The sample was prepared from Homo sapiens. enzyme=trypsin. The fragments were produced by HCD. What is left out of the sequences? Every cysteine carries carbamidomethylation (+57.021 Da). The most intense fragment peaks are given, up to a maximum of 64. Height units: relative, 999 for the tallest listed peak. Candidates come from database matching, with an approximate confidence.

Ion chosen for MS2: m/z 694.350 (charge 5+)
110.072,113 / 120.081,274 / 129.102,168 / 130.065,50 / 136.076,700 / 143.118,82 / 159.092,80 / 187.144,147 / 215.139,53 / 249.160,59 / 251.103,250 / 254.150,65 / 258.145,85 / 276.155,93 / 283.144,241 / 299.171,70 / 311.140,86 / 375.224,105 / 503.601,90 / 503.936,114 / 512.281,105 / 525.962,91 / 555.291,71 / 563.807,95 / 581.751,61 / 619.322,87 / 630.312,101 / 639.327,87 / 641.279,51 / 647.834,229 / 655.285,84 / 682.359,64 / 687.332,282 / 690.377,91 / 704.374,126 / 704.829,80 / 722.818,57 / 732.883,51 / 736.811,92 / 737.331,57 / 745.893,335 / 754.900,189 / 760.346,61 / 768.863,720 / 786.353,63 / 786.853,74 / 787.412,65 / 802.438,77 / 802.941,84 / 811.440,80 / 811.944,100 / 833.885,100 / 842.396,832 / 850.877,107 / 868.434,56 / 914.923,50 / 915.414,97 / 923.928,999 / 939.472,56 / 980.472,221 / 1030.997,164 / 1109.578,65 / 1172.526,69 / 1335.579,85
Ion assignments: 923.928 is y(14)^2+ | 842.396 is y(13)^2+ | 768.863 is y(12)^2+ | 136.076 is imm. Y | 745.893 is b(13)-H2O^2+ | 687.332 is y(11)^2+ | 120.081 is imm. F | 251.103 is a(2) | 283.144 is internal YF-CO | 647.834 is b(11)^2+ | 980.472 is y(15)^2+ | 754.900 is b(13)^2+ | 129.102 is y(1)-H2O | 1030.997 is y(16)^2+ | 187.144 is internal LT-CO | 704.374 is b(12)^2+ | 503.936 is b(13)^3+ iso1 | 110.072 is imm. H | 512.281 is y(4) | 375.224 is y(3) | 630.312 is y(10)^2+ | 811.944 is b(14)^2+ iso1 | 833.885 is y(13)-NH3^2+ | 915.414 is y(14)-NH3^2+ | 276.155 is y(2) | 503.601 is b(13)^3+ | 619.322 is b(10)^2+ | 311.140 is internal YF | 258.145 is y(2)-H2O | 802.941 is b(14)-H2O^2+ iso1 | 159.092 is imm. W | 811.440 is b(14)^2+ | 802.438 is b(14)-H2O^2+ | 555.291 is b(9)^2+ | 299.171 is internal GLQ | 1109.578 is b(9) | 787.412 is y(6) | 682.359 is b(5) | 760.346 is y(12)-NH3^2+ | 868.434 is b(6) | 939.472 is b(7) | 215.139 is internal LT | 914.923 is y(14)-H2O^2+
Peptide matches:
1. DYKKFWAGLQGLTIYFYNSNRDFQHVEK [99%]
Chemical formula: C163H231N41O44
Calculated monoisotopic mass: 3466.7099 Da
Taxon: Homo sapiens